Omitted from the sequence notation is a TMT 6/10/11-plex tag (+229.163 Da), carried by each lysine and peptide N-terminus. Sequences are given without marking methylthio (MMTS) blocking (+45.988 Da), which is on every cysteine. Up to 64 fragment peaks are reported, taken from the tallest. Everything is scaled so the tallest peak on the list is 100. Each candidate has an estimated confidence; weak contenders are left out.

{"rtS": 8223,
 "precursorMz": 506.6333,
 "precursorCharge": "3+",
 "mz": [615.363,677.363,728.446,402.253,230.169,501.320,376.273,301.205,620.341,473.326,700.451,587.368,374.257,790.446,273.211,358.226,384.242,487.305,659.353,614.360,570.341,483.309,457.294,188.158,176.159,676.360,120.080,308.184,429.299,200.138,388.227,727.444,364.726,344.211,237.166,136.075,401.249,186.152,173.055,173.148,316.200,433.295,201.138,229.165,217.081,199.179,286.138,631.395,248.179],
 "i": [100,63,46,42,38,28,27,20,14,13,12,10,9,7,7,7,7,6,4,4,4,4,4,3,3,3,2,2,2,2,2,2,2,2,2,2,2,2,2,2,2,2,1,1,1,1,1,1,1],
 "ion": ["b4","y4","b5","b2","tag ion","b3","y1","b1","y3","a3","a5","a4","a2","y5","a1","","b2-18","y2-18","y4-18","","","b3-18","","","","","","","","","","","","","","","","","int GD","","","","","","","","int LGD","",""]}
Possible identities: {"ATVNLLGDEK": "high"}
Mods: only the fixed ones
Monoisotopic mass: 1516.8867 Da
Mass error: -5.6 ppm
Bonds covered: 8 of 9
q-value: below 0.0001

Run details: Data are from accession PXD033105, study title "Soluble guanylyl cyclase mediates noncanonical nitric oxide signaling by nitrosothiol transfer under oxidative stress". The study covers Mus musculus and Rattus norvegicus. The peptides come from proteins digested with trypsin. The spectra were recorded on Q Exactive HF.